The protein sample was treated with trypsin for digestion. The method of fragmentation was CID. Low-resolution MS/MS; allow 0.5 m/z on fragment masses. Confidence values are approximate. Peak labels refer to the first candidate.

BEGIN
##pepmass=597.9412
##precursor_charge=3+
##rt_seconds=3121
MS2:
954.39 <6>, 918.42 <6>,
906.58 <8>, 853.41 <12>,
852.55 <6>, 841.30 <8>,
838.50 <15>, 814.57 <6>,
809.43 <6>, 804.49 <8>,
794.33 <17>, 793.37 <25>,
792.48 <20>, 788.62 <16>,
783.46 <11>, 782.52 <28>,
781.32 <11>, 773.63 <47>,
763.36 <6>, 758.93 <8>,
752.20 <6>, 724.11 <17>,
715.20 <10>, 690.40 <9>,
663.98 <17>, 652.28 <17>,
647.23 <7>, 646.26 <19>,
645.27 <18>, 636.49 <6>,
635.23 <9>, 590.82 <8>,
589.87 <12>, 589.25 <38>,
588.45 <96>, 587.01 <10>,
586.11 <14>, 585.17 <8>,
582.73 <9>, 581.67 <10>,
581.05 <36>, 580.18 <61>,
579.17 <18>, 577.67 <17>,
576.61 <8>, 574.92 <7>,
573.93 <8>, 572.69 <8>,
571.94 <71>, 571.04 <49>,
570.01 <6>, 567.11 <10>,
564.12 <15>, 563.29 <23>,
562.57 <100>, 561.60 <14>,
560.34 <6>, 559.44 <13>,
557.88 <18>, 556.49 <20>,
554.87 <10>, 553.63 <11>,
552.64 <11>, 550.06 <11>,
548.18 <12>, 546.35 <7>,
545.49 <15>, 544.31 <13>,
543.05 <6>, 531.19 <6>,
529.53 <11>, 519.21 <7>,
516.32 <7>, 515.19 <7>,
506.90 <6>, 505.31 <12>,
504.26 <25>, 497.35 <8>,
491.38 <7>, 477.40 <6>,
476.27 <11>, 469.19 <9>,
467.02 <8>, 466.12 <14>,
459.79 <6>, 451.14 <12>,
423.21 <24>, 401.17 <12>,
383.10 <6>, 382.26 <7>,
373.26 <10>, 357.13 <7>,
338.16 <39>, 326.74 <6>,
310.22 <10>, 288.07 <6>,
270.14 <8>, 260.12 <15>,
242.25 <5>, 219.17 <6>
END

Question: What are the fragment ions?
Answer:
219.17 → a2
466.12 → y3
476.27 → y7^2
571.04 → b10^2
652.28 → y4
663.98 → b11^2
724.11 → y11^2
763.36 → y5-18
773.63 → y12^2
781.32 → y5
809.43 → b13^2
838.50 → y6
841.30 → b7
954.39 → b8

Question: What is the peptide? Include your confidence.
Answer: DMVEHTQIGEWYQR
Posterior probability: 0.99
Also possible: none found

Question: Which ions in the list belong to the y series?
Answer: y3, y4, y5, y6, y7, y11 and y12.